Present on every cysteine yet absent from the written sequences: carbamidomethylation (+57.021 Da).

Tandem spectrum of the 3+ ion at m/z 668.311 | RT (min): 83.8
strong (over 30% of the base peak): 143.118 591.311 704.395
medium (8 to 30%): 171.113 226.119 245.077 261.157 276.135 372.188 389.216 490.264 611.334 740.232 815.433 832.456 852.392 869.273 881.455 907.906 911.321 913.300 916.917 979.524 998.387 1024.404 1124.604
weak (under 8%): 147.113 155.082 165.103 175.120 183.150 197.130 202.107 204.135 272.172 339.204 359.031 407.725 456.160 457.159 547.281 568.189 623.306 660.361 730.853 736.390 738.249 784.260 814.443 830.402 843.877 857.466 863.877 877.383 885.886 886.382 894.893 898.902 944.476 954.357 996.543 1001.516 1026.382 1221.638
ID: GIEDETDEIFQLTTQGGK and a sodium ion in place of a proton (+21.982 Da), position not fixed by the fragments (very likely, 90%)
From protein: ATP synthase gamma chain, chloroplastic (ATP, D8LBF0); Organism: Ectocarpus siliculosus
Labelled peaks: 143.118 -> a2+ | 147.113 -> y1+ | 171.113 -> b2+ | 204.135 -> y2+ | 245.077 -> ED internal | 261.157 -> y3+ | 276.135 -> FQ internal | 372.188 -> y4-NH3+ | 389.216 -> y4+ | 407.725 -> y8-H2O++ | 490.264 -> y5+ | 591.311 -> y6+ | 611.334 -> y11++ | 704.395 -> y7+ | 814.443 -> y8-H2O+ | 815.433 -> y8-NH3+ | 832.456 -> y8+ | 843.877 -> y15-NH3++ | 852.392 -> y15++ | 907.906 -> y16-H2O++ | 911.321 -> b8+ | 916.917 -> y16++ | 979.524 -> y9+ | 1024.404 -> b9+

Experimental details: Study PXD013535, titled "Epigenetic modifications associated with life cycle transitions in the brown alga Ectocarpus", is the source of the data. The sample derives from Ectocarpus siliculosus. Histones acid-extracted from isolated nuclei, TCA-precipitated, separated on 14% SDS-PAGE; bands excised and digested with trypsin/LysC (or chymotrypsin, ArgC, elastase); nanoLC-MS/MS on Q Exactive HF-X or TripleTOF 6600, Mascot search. Recorded for this sample: strain: Ec32; material: histones from isolated nuclei; extract: acid-extracted histones, SDS-PAGE gel band, protease digest. Protease used: trypsin. Spectra were recorded on Q Exactive HF-X using HCD fragmentation.